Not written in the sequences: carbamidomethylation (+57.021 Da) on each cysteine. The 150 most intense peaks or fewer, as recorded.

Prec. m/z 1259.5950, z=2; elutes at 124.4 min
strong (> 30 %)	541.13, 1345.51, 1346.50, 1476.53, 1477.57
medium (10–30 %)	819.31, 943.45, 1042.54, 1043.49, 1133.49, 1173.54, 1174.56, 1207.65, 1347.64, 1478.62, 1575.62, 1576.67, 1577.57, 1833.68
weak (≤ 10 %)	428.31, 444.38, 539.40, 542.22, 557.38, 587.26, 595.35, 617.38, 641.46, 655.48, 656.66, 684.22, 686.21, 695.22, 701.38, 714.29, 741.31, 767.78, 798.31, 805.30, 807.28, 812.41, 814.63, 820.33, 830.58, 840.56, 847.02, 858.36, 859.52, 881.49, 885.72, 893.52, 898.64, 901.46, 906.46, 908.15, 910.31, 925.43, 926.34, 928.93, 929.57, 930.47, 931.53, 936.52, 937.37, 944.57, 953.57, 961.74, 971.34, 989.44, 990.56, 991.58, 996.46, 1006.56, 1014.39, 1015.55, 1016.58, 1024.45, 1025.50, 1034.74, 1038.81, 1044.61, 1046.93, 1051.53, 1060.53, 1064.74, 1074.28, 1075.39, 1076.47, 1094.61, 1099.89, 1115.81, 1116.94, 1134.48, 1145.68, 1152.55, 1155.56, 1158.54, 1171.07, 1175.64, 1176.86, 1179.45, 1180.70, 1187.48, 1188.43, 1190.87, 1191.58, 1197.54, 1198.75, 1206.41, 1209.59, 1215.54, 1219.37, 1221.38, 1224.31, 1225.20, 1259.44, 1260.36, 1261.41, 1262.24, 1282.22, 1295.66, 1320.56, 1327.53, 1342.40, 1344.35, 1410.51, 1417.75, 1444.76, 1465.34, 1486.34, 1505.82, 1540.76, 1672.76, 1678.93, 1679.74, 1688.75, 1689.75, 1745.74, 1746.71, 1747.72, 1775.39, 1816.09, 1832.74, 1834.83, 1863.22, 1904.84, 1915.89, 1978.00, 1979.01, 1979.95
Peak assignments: y4 (541.13), y6 +YD (819.31), y8 +GI (989.44), y9 +S (1076.47), y10 +G (1133.49), y12 +PD (1345.51), y13 +M (1476.53), y14 +V (1575.62), y15 +I (1688.75), y16 +G (1745.74), y17 +S (1832.74), b6 (686.21), b9 +SGI (943.45), b10 +V (1042.54), b11 +M (1173.54), b19 (1978.00), y8-H2O (971.34), y12-H2O (1327.53), b8-H2O (812.41), b9-H2O (925.43), b10-H2O (1024.45), b11-H2O (1155.56), a5 (587.26), y4 M+1 (542.22), y6 M+1 (820.33), b9-H2O M+1 (926.34), b9 M+1 (944.57), y8 M+1 (990.56), b10 M+1 (1043.49), y10 M+1 (1134.48), b11 M+1 (1174.56), y12 M+1 (1346.50), y13 M+1 (1477.57), y14 M+1 (1576.67), y16 M+1 (1746.71), y17 M+1 (1833.68)
Match: VLECLASGIVMPDGSGIYDPCEK(+8), probability 99%
Chemical formula: C101[13C]6H172N24[15N]2O37S3 | Matched intensity: 56% | Bond coverage: 11 of 22 | Species: Homo sapiens | Neutral mass: 2517.175 Da | Residues whose order the peaks leave open: V1-A6, P12-D13, G16-I17, Y18-D19, P20-K23

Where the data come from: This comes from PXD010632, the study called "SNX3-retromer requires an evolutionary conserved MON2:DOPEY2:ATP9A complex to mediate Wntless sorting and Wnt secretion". This sample is of Homo sapiens origin. Conditions of this sample: strain: RPE-1; material: cell lysate; extract: GFP nanotrap immunoprecipitation; silac channels: GFP (light), GFP-SNX3 (medium), GFP-SNX12 (heavy). Digestion was done with trypsin. How were the spectra acquired? On LTQ Orbitrap Velos, using CID. Fragment tolerance: 0.5 m/z.